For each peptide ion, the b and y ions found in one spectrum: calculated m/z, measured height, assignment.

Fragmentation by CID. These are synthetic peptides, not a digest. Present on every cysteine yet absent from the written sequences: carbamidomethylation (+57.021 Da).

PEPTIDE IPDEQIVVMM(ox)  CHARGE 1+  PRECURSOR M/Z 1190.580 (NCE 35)
[894.493, 1.000] "b8"; [795.425, 0.731] "b7"; [1025.534, 0.595] "b9"; [583.272, 0.446] "b5"; [696.356, 0.285] "b6"; [1077.495, 0.037] "y9"
[736.373, 0.033] "y6"; [455.214, 0.031] "b4"; [608.315, 0.022] "y5"; [495.231, 0.022] "y4"; [980.443, 0.017] "y8"; [865.416, 0.016] "y7"
[396.162, 0.011] "y3"

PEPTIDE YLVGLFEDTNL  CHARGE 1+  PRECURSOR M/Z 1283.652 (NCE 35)
[1152.557, 1.000] "b10"; [1038.514, 0.725] "b9"; [937.467, 0.718] "b8"; [1007.504, 0.480] "y9"; [822.440, 0.415] "b7"; [693.397, 0.387] "b6"
[908.436, 0.358] "y8"; [738.330, 0.287] "y6"; [546.329, 0.187] "b5"; [591.262, 0.084] "y5"; [851.415, 0.062] "y7"; [433.245, 0.027] "b4"
[1120.589, 0.018] "y10"; [462.219, 0.013] "y4"; [376.223, 0.006] "b3"

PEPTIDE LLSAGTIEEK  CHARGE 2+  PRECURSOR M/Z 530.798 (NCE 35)
[834.420, 1.000] "y8"; [227.175, 0.344] "b2"; [676.351, 0.274] "y6"; [747.388, 0.126] "y7"; [314.207, 0.063] "b3"; [417.714, 0.051] "y8 2+"
[619.330, 0.050] "y5"; [276.155, 0.036] "y2"; [385.245, 0.035] "b4"; [947.504, 0.034] "y9"; [518.282, 0.030] "y4"; [405.198, 0.029] "y3"
[474.256, 0.025] "y9 2+"; [785.440, 0.024] "b8"; [914.483, 0.019] "b9"; [442.266, 0.017] "b5"; [656.398, 0.012] "b7"; [543.314, 0.009] "b6"
[310.169, 0.001] "y5 2+"; [147.113, 0.001] "y1"

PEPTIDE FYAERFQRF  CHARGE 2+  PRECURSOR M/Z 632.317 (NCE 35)
[558.783, 1.000] "y8 2+"; [377.211, 0.115] "y5 2+"; [549.778, 0.086] "b8 2+"; [597.314, 0.054] "y4"; [450.246, 0.044] "y3"; [311.139, 0.037] "b2"
[942.447, 0.035] "b7"; [667.320, 0.029] "b5"; [477.251, 0.015] "y7 2+"; [322.187, 0.013] "y2"; [382.176, 0.012] "b3"; [814.388, 0.010] "b6"
[441.733, 0.007] "y6 2+"; [511.219, 0.007] "b4"; [753.415, 0.007] "y5"; [953.495, 0.006] "y7"; [299.161, 0.006] "y4 2+"; [334.164, 0.004] "b5 2+"
[471.727, 0.002] "b7 2+"; [882.458, 0.002] "y6"; [1098.548, 0.001] "b8"; [1116.558, 0.001] "y8"

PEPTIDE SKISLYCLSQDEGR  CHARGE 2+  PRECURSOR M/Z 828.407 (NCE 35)
[1127.479, 1.000] "y9"; [964.415, 0.784] "y8"; [691.301, 0.685] "y6"; [1327.595, 0.596] "y11"; [965.512, 0.485] "b8"; [1240.563, 0.353] "y10"
[692.398, 0.333] "b6"; [804.385, 0.297] "y7"; [1440.679, 0.282] "y12"; [1295.630, 0.252] "b11"; [476.210, 0.199] "y4"; [604.269, 0.163] "y5"
[529.334, 0.147] "b5"; [648.319, 0.145] "b11 2+"; [1180.603, 0.143] "b10"; [361.183, 0.108] "y3"; [1052.544, 0.107] "b9"; [852.428, 0.105] "b7"
[329.218, 0.103] "b3"; [1424.673, 0.097] "b12"; [416.250, 0.087] "b4"; [664.301, 0.083] "y11 2+"; [1481.694, 0.079] "b13"; [402.696, 0.060] "y7 2+"
[741.351, 0.030] "b13 2+"; [483.260, 0.030] "b8 2+"; [564.243, 0.019] "y9 2+"; [590.805, 0.019] "b10 2+"; [426.718, 0.017] "b7 2+"; [712.840, 0.017] "b12 2+"
[232.140, 0.009] "y2"; [620.785, 0.005] "y10 2+"

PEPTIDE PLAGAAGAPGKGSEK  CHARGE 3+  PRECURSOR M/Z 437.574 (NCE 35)
[550.788, 1.000] "y13 2+"; [351.693, 0.305] "y7 2+"; [607.330, 0.304] "y14 2+"; [515.270, 0.212] "y12 2+"; [702.378, 0.172] "y7"; [211.144, 0.134] "b2"
[538.298, 0.103] "b7"; [609.336, 0.084] "b8"; [582.804, 0.053] "b14 2+"; [451.241, 0.051] "y10 2+"; [282.181, 0.045] "b3"; [415.722, 0.038] "y9 2+"
[486.759, 0.038] "y11 2+"; [420.209, 0.035] "y4"; [830.437, 0.034] "y9"; [481.277, 0.025] "b6"; [605.325, 0.025] "y6"; [410.240, 0.024] "b5"
[339.203, 0.017] "b4"; [147.113, 0.016] "y1"; [773.415, 0.012] "y8"; [548.304, 0.010] "y5"; [276.155, 0.009] "y2"; [387.211, 0.009] "y8 2+"
[901.474, 0.008] "y10"; [763.410, 0.005] "b10"; [274.656, 0.004] "y5 2+"; [972.511, 0.003] "y11"; [363.187, 0.003] "y3"; [446.256, 0.001] "b11 2+"
[518.283, 0.001] "b13 2+"; [706.388, 0.001] "b9"

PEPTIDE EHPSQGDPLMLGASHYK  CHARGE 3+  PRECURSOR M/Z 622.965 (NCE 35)
[800.893, 1.000] "y15 2+"; [662.326, 0.259] "y6"; [534.267, 0.145] "y4"; [775.410, 0.137] "y7"; [558.797, 0.119] "y10 2+"; [605.304, 0.102] "y5"
[267.109, 0.074] "b2"; [603.285, 0.058] "b11 2+"; [906.450, 0.051] "y8"; [546.743, 0.048] "b10 2+"; [388.208, 0.042] "y7 2+"; [453.729, 0.036] "y8 2+"
[1116.587, 0.033] "y10"; [752.367, 0.032] "y14 2+"; [751.301, 0.030] "b7"; [644.821, 0.028] "y12 2+"; [961.437, 0.027] "b9"; [579.252, 0.026] "b5"
[310.176, 0.025] "y2"; [481.222, 0.024] "b9 2+"; [779.359, 0.022] "b15 2+"; [1092.478, 0.020] "b10"; [869.422, 0.018] "y16 2+"; [331.666, 0.012] "y6 2+"
[510.271, 0.012] "y9 2+"; [860.891, 0.011] "b16 2+"; [848.353, 0.011] "b8"; [616.311, 0.011] "y11 2+"; [447.235, 0.008] "y3"; [451.194, 0.008] "b4"
[424.680, 0.008] "b8 2+"; [710.830, 0.008] "b14 2+"; [376.154, 0.008] "b7 2+"; [667.314, 0.006] "b13 2+"; [1231.614, 0.006] "y11"; [708.851, 0.004] "y13 2+"
[303.156, 0.004] "y5 2+"; [290.130, 0.003] "b5 2+"; [1019.534, 0.002] "y9"; [1333.620, 0.002] "b13"; [224.121, 0.001] "y3 2+"; [636.274, 0.001] "b6"
[226.100, 0.001] "b4 2+"; [1262.583, 0.001] "b12"; [1205.562, 0.001] "b11"; [1416.694, 0.001] "y13"

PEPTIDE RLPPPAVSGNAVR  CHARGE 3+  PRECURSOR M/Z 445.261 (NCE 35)
[435.743, 1.000] "y9 2+"; [409.748, 0.934] "b8 2+"; [603.321, 0.655] "y6"; [366.232, 0.646] "b7 2+"; [516.289, 0.527] "y5"; [632.388, 0.483] "b6"
[351.698, 0.384] "y7 2+"; [387.217, 0.368] "y8 2+"; [367.245, 0.260] "b3"; [316.698, 0.230] "b6 2+"; [302.164, 0.192] "y6 2+"; [459.267, 0.172] "y4"
[530.799, 0.170] "b11 2+"; [580.333, 0.126] "b12 2+"; [731.456, 0.125] "b7"; [281.179, 0.116] "b5 2+"; [232.653, 0.113] "b4 2+"; [438.259, 0.110] "b9 2+"
[175.119, 0.099] "y1"; [702.389, 0.094] "y7"; [274.187, 0.078] "y2"; [345.224, 0.074] "y3"; [270.192, 0.048] "b2"; [589.338, 0.044] "y12 2+"
[561.351, 0.043] "b5"; [495.280, 0.037] "b10 2+"; [464.298, 0.030] "b4"; [184.126, 0.027] "b3 2+"; [773.426, 0.024] "y8"; [484.270, 0.023] "y10 2+"
[173.116, 0.017] "y3 2+"; [230.137, 0.016] "y4 2+"; [818.488, 0.004] "b8"; [870.479, 0.004] "y9"; [875.510, 0.002] "b9"

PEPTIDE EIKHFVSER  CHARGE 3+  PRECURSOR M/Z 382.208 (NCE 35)
[319.169, 1.000] "y5 2+"; [391.194, 1.000] "y3"; [490.262, 0.696] "y4"; [175.119, 0.488] "y1"; [485.753, 0.207] "b8 2+"; [451.746, 0.204] "y7 2+"
[245.635, 0.148] "y4 2+"; [637.330, 0.128] "y5"; [304.162, 0.114] "y2"; [371.229, 0.103] "b3"; [508.288, 0.090] "b4"; [421.232, 0.071] "b7 2+"
[387.698, 0.051] "y6 2+"; [328.182, 0.050] "b5 2+"; [196.100, 0.022] "y3 2+"; [243.134, 0.020] "b2"; [655.356, 0.019] "b5"; [254.648, 0.018] "b4 2+"
[186.118, 0.014] "b3 2+"; [774.389, 0.007] "y6"; [754.425, 0.002] "b6"